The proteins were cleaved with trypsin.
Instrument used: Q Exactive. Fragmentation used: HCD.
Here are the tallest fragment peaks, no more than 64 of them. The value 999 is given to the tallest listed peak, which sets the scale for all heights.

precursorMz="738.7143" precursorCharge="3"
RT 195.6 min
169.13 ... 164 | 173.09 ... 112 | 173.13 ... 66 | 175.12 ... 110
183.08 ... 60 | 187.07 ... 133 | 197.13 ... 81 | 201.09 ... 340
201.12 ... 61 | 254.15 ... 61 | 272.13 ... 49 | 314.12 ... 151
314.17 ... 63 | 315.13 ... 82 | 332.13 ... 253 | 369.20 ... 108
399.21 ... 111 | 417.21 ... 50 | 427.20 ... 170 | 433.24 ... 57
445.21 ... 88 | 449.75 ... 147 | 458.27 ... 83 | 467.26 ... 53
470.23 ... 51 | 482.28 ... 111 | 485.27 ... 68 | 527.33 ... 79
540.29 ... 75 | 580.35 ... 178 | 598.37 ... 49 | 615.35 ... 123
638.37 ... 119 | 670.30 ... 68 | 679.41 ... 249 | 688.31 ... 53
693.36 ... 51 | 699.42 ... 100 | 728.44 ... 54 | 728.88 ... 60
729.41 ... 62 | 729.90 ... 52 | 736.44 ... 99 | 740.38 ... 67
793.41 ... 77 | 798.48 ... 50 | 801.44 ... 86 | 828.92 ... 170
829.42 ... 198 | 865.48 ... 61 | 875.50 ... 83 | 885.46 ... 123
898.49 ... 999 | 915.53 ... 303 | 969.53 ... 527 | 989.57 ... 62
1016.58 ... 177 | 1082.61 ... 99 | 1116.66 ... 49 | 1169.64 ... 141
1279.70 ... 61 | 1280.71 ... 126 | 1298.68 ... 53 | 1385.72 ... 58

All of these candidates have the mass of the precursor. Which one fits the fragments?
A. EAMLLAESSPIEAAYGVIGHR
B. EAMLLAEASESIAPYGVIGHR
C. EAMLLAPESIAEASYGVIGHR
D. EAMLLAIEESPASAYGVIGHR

The answer is B. The b and y ions that match come to 12 for A, 21 for B, 11 for C and 11 for D.

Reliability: very high
Peak labels: [(175.12, "y1"), (369.20, "y3"), (482.28, "y4"), (638.37, "y6"), (801.44, "y7"), (898.49, "y8"), (449.75, "y8(2+)"), (969.53, "y9"), (485.27, "y9(2+)"), (1082.61, "y10"), (1169.64, "y11"), (1298.68, "y12"), (1385.72, "y13"), (693.36, "y13(2+)"), (728.88, "y14(2+)"), (793.41, "y15(2+)"), (828.92, "y16(2+)"), (885.46, "y17(2+)"), (201.09, "b2"), (332.13, "b3"), (445.21, "b4"), (183.08, "b2-H2O"), (314.12, "b3-H2O"), (427.20, "b4-H2O"), (540.29, "b5-H2O"), (173.09, "a2"), (417.21, "a4"), (173.13, "int. SI-CO"), (201.12, "int. SI"), (272.13, "int. AEA"), (314.17, "int. LAE"), (433.24, "int. YGVI"), (829.42, "y16(2+) iso1")]